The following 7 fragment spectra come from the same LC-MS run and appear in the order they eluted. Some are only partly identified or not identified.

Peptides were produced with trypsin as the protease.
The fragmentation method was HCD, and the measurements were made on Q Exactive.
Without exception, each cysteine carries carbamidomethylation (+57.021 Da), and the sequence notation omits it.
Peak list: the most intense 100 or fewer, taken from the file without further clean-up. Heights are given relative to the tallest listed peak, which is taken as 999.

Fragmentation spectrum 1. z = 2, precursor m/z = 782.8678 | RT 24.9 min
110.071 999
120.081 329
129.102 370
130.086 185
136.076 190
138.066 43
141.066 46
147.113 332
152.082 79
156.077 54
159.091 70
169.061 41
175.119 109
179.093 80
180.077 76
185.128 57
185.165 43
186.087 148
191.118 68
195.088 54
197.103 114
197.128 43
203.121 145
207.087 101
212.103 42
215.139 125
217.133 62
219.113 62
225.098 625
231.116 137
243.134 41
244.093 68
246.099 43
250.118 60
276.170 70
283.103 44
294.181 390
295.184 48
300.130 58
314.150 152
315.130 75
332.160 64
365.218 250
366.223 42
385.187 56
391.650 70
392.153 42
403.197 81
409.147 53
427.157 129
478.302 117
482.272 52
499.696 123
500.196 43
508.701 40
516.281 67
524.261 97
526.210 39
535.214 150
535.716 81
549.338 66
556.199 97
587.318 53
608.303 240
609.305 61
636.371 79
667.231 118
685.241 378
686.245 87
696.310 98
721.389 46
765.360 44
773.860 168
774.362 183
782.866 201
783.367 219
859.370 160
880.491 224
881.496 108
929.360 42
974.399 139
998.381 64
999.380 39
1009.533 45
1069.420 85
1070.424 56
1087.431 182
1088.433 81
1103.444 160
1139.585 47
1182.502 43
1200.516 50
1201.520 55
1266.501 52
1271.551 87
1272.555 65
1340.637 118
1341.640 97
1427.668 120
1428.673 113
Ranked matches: no confident match
Precursor neutral mass: 1563.721 Da

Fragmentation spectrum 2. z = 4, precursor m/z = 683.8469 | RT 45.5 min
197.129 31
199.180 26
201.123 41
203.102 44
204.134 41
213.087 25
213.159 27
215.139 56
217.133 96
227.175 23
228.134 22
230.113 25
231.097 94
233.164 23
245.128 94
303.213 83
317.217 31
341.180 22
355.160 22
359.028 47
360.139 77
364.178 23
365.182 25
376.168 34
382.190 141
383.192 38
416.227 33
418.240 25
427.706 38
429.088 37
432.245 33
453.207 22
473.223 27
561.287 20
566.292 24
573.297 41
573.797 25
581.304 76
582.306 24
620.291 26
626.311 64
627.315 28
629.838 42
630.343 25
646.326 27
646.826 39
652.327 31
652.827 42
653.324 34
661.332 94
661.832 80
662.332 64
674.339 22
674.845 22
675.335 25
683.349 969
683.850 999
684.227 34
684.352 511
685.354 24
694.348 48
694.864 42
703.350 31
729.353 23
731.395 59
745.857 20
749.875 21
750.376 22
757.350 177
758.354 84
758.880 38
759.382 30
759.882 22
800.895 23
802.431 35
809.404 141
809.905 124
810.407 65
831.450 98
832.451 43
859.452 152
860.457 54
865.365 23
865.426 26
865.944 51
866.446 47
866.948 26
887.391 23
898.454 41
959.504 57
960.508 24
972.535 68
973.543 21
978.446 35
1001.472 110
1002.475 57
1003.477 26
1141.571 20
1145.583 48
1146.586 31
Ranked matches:
#1 MLHPFMPFITEELWQHIYDRK with an M+1 precursor | 99%
Mods: none
Precursor neutral mass: 2731.358 Da (M+1 peak)
Annotation: 757.350 b6 | 382.190 b3 | 809.404 y12++ | 809.905 y12++ iso1 | 1001.472 b8 | 831.450 y6 | 217.133 int PF-CO | 245.128 int PF | 231.097 int TE | 758.354 b6 iso1 | 303.213 y2 | 360.139 int TEE | 581.304 y4 | 810.407 y12++ iso2 | 626.311 b5 | 1002.475 b8 iso1 | 959.504 y7 | 215.139 int IT | 865.944 y13++ | 1145.583 y8 | 866.446 y13++ iso1 | 203.102 int TE-CO | 832.451 y6 iso1 | 629.838 y9++ | 573.297 y8++ | 427.706 b7++ | 383.192 b3 iso1 | 758.880 y11++ | 376.168 int PFM | 416.227 y6++ | 1146.586 y8 iso1 | 197.129 int IT-H2O | 759.382 y11++ iso1 | 627.315 b5 iso1 | 473.223 int PFMP | 620.291 int PFMPF | 866.948 y13++ iso2 | 1003.477 b8 iso2 | 573.797 y8++ iso1 | 630.343 y9++ iso1 | 418.240 y3 | 213.087 int TE-H2O | 582.306 y4 iso1 | 960.508 y7 iso1 | 364.178 b3-H2O | 729.353 a6 | 800.895 y12-NH3++ | 750.376 y11-H2O++ iso1 | 759.882 y11++ iso2 | 749.875 y11-H2O++

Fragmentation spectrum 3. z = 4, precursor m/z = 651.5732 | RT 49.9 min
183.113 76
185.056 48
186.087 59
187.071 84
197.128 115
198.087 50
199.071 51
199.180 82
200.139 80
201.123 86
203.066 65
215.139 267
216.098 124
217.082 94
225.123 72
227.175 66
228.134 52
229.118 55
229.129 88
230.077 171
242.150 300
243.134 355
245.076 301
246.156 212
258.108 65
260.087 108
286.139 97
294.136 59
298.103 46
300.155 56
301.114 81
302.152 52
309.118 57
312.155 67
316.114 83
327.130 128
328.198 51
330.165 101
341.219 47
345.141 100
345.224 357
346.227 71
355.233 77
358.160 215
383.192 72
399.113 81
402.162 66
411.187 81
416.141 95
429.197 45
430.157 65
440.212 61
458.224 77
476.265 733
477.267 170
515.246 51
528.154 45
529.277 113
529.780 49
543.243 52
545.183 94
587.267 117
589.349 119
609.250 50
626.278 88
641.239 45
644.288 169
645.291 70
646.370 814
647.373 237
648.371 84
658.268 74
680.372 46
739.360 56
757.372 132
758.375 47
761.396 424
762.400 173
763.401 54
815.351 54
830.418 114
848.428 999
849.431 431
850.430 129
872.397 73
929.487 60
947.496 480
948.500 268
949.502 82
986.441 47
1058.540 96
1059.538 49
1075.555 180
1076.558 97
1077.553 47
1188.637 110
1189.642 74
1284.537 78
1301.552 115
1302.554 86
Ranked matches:
#1 IESQEGIDNADEILQVSDGLMVAR with an M+1 precursor | 99%
Mods: none
Precursor neutral mass: 2602.264 Da (M+1 peak)
Annotation: 848.428 y8 | 646.370 y6 | 476.265 y4 | 947.496 y9 | 849.431 y8 iso1 | 761.396 y7 | 345.224 y3 | 243.134 b2 | 245.076 int DE | 242.150 int LQ | 948.500 y9 iso1 | 215.139 a2 | 647.373 y6 iso1 | 358.160 int DEI | 246.156 y2 | 1075.555 y10 | 762.400 y7 iso1 | 230.077 int DN | 477.267 y4 iso1 | 644.288 b6 | 757.372 b7 | 850.430 y8 iso2 | 327.130 int ESQ-H2O | 216.098 int SQ | 589.349 y5 | 587.267 b5 | 1301.552 b12 | 830.418 y8-H2O | 529.277 y10-H2O++ | 1188.637 y11 | 260.087 int SDG | 330.165 b3 | 345.141 int ESQ | 1076.558 y10 iso1 | 286.139 int GID | 416.141 int DNAD | 217.082 int ES | 626.278 b6-H2O | 229.129 y2-NH3 | 1302.554 b12 iso1 | 201.123 int ID-CO | 187.071 int EG | 648.371 y6 iso2 | 316.114 int ADE | 949.502 y9 iso2 | 199.180 int IL-CO | 301.114 int DNA | 200.139 int QV-CO | 458.224 b4 | 355.233 int ILQ | 1189.642 y11 iso1 | 872.397 b8 | 225.123 b2-H2O | 346.227 y3 iso1 | 645.291 b6 iso1 | 312.155 b3-H2O | 227.175 int IL | 402.162 int SQEG | 203.066 int SD | 258.108 int QE | 430.157 int NADE | 440.212 b4-H2O | 929.487 y9-H2O | 186.087 int NA | 300.155 int EGI | 739.360 b7-H2O | 229.118 int ID | 763.401 y7 iso2 | 228.134 int QV | 302.152 int GLM | 199.071 int ES-H2O | 328.198 y3-NH3 | 198.087 int SQ-H2O | 529.780 y10-H2O++ iso1 | 185.056 int SD-H2O | 758.375 b7 iso1 | 1077.553 y10 iso2 | 986.441 b9 | 341.219 int LQV | 298.103 int ADE-H2O | 429.197 int ADEI

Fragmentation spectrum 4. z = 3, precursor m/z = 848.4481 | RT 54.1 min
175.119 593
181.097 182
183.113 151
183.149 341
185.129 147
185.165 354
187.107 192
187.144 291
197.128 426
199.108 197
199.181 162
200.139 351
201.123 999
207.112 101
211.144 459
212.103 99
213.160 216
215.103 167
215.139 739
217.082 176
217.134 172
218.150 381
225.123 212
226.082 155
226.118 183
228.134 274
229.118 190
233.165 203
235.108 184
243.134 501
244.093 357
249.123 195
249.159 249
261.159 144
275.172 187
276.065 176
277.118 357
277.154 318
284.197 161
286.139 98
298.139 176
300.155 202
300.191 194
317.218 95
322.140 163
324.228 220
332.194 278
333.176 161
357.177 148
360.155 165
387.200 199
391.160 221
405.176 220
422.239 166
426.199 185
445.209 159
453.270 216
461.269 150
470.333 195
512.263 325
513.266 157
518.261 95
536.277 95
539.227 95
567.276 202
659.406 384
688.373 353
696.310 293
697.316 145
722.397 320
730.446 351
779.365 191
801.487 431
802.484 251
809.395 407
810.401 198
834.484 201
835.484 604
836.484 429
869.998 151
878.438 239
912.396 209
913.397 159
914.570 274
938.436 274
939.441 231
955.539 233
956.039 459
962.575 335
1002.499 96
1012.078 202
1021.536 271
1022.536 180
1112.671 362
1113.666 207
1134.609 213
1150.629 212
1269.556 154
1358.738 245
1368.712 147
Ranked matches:
#1 TVVWNGPMGVFENPTLAAGTLAVAK | 90%
Mods: none
Precursor error: -1.1 ppm
Precursor neutral mass: 2542.322 Da
Annotation: 201.123 b2 | 801.487 y9 | 659.406 y7 | 218.150 y2 | 1112.671 y12 | 200.139 y2-H2O | 730.446 y8 | 914.570 y10 | 802.484 y9 iso1 | 1113.666 y12 iso1 | 300.191 b3 | 183.113 b2-H2O | 317.218 y3

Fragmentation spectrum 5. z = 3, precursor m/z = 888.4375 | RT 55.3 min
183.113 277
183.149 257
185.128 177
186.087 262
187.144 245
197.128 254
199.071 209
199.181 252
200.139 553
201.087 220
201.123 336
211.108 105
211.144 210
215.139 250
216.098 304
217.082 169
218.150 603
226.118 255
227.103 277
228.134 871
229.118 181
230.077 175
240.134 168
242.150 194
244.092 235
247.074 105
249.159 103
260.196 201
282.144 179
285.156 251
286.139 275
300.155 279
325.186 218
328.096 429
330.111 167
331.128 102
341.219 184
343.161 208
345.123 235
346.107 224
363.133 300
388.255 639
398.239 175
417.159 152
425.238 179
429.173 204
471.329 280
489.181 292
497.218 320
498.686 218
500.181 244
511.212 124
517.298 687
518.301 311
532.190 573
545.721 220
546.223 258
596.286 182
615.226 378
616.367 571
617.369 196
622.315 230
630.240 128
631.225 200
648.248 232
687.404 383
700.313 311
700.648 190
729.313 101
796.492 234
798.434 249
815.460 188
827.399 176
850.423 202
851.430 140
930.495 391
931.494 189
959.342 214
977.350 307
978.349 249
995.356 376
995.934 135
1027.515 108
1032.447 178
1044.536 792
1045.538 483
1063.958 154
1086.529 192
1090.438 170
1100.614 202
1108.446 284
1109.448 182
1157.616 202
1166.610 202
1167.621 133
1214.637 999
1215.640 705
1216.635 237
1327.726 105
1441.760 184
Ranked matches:
#1 QSM[Oxidation]PGMMDTILNLGLNDEAVEGLAK | 90%
Mods: oxidation on M3
Precursor error: +9.5 ppm
Precursor neutral mass: 2662.291 Da
Annotation: 517.298 y5 | 388.255 y4 | 218.150 y2 | 532.190 int PGMMD | 616.367 y6 | 200.139 y2-H2O | 687.404 y7 | 995.356 b9 | 201.123 y2-NH3 | 518.301 y5 iso1 | 977.350 b9-H2O | 216.098 b2 | 363.133 b3 | 1108.446 b10 | 300.155 int EAV | 286.139 int VEG | 285.156 int NLG | 978.349 b9-H2O iso1 | 798.434 y8-H2O | 500.181 b5-NH3 | 345.123 b3-H2O | 648.248 b6 | 346.107 b3-NH3 | 199.071 b2-NH3 | 343.161 int LND | 631.225 b6-NH3 | 617.369 y6 iso1 | 242.150 int GLA | 341.219 int ILN | 1109.448 b10 iso1 | 282.144 int EAV-H2O | 398.239 int LNLG | 1090.438 b10-H2O | 417.159 int PGMM | 630.240 b6-H2O | 1027.515 y10-H2O

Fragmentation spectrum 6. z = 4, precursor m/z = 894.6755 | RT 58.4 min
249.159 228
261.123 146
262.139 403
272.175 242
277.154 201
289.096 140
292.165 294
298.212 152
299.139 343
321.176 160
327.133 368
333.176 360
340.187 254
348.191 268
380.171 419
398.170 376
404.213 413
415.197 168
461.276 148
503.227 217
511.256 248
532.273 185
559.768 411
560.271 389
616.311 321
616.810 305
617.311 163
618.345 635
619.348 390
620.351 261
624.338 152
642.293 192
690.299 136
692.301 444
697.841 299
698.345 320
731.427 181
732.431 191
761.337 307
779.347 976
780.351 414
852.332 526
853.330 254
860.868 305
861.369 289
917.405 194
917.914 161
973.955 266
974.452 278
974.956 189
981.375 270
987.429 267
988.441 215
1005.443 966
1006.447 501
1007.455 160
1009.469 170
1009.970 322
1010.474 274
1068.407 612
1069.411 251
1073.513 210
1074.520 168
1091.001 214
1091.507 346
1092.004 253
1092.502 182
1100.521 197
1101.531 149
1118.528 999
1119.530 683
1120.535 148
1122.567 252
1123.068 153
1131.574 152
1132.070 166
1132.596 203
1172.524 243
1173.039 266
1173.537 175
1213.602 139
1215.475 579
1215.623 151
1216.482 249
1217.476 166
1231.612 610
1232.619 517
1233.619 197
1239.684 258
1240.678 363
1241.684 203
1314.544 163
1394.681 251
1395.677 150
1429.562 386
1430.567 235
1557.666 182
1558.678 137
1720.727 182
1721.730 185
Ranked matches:
#1 HPYFYAPELLYYAIIYKDVFSECCQAADK with an M+1 precursor | 99%
Mods: only the fixed ones
Precursor neutral mass: 3574.673 Da (M+1 peak)
Annotation: 1118.528 b9 | 779.347 b6 | 1005.443 b8 | 1119.530 b9 iso1 | 1068.407 y9 | 1231.612 b10 | 1215.475 y10 | 852.332 y7 | 1232.619 b10 iso1 | 1006.447 b8 iso1 | 692.301 y6 | 380.171 b3-H2O | 780.351 b6 iso1 | 404.213 y4 | 559.768 b9++ | 262.139 y2 | 560.271 b9++ iso1 | 1429.562 y12 | 398.170 int YYA | 327.133 int YY | 333.176 y3 | 1091.507 y18++ iso1 | 299.139 int YY-CO | 1009.970 y17++ iso1 | 616.311 b10++ | 698.345 b11++ iso1 | 761.337 b6-H2O | 860.868 y14++ | 616.810 b10++ iso1 | 697.841 b11++ | 292.165 int YK | 861.369 y14++ iso1 | 974.452 y16++ iso1 | 1010.474 y17++ iso2 | 981.375 y8 | 348.191 int YAI | 987.429 b8-H2O | 973.955 y16++ | 853.330 y7 iso1 | 340.187 int PEL | 1092.004 y18++ iso2 | 1069.411 y9 iso1 | 1394.681 b11 | 1216.482 y10 iso1 | 511.256 int LYYA | 1172.524 y19++ | 1430.567 y12 iso1 | 249.159 int LY-CO | 503.227 b8++ | 1091.001 y18++ | 277.154 int LY | 1233.619 b10 iso2 | 1100.521 b9-H2O | 917.405 y15++ | 642.293 int PYFYA | 974.956 y16++ iso2 | 1721.730 y14 iso1 | 532.273 y5 | 1092.502 y18++ iso3 | 1720.727 y14 | 1557.666 y13 | 1009.469 y17++ | 1217.476 y10 iso2 | 1314.544 y11 | 617.311 b10++ iso2 | 917.914 y15++ iso1 | 1007.455 b8 iso2 | 298.212 int AII | 1395.677 b11 iso1 | 1101.531 b9-H2O iso1 | 461.276 int YAII | 1120.535 b9 iso2 | 261.123 int PY | 289.096 int CQ | 1213.602 b10-H2O | 1558.678 y13 iso1 | 690.299 b5-H2O

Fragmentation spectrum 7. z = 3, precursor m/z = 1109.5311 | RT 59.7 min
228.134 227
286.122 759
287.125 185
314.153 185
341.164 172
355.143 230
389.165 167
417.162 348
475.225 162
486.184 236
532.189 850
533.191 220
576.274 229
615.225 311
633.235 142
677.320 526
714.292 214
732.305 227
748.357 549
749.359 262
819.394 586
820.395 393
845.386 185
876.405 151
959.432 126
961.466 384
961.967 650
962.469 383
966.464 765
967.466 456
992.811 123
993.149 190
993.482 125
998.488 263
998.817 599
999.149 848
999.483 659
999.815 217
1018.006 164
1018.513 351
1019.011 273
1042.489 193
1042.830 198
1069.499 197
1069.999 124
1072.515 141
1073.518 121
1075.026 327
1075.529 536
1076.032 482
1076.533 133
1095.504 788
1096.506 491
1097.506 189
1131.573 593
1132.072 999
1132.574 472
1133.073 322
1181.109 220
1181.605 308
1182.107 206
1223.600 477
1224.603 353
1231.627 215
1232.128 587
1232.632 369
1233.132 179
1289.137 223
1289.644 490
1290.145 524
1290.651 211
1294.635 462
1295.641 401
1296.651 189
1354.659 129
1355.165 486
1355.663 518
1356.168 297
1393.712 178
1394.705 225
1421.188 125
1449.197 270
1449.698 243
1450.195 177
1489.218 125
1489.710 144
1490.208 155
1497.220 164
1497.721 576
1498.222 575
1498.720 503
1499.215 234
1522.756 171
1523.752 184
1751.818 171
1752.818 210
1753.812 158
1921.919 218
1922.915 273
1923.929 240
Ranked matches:
#1 ISMPGMMDTVLNLGLNDEVAKEFAATTGNER with an M+2 precursor | 95%
Mods: none
Precursor neutral mass: 3325.571 Da (M+2 peak)
Annotation: 1132.072 y21++ iso1 | 532.189 int PGMMD | 999.149 y28+++ iso2 | 1095.504 y10 | 966.464 y9 | 286.122 int MPG | 999.483 y28+++ iso3 | 961.967 y18++ iso1 | 998.817 y28+++ iso1 | 1131.573 y21++ | 1232.128 y23++ iso1 | 819.394 y8 | 1497.721 y28++ iso1 | 1498.222 y28++ iso2 | 748.357 y7 | 1075.529 y20++ iso1 | 677.320 y6 | 1355.663 y25++ iso2 | 1498.720 y28++ iso3 | 1096.506 y10 iso1 | 1355.165 y25++ iso1 | 1076.032 y20++ iso2 | 1223.600 y11 | 1132.574 y21++ iso2 | 1294.635 y12 | 967.466 y9 iso1 | 1295.641 y12 iso1 | 820.395 y8 iso1 | 961.466 y18++ | 962.469 y18++ iso2 | 1232.632 y23++ iso2 | 1224.603 y11 iso1 | 1018.513 y19++ iso1 | 417.162 int MPGM | 1075.026 y20++ | 1133.073 y21++ iso3 | 1181.605 y22++ iso1 | 1356.168 y25++ iso3 | 1922.915 y18 iso1 | 1019.011 y19++ iso2 | 998.488 y28+++ | 749.359 y7 iso1 | 1923.929 y18 iso2 | 576.274 y5 | 1394.705 y13 iso1 | 533.191 int PGMMD iso1 | 1181.109 y22++ | 1921.919 y18 | 1231.627 y23++ | 1752.818 y16 iso1 | 1182.107 y22++ iso2 | 1296.651 y12 iso2 | 1097.506 y10 iso2 | 314.153 b3-H2O | 287.125 int MPG iso1 | 1523.752 y14 iso1 | 1233.132 y23++ iso3 | 1393.712 y13 | 1522.756 y14 | 1751.818 y16 | 1018.006 y19++ | 1497.220 y28++ | 475.225 y4 | 1753.812 y16 iso2 | 876.405 y16++ | 633.235 int PGMMDT | 1076.533 y20++ iso3 | 1354.659 y25++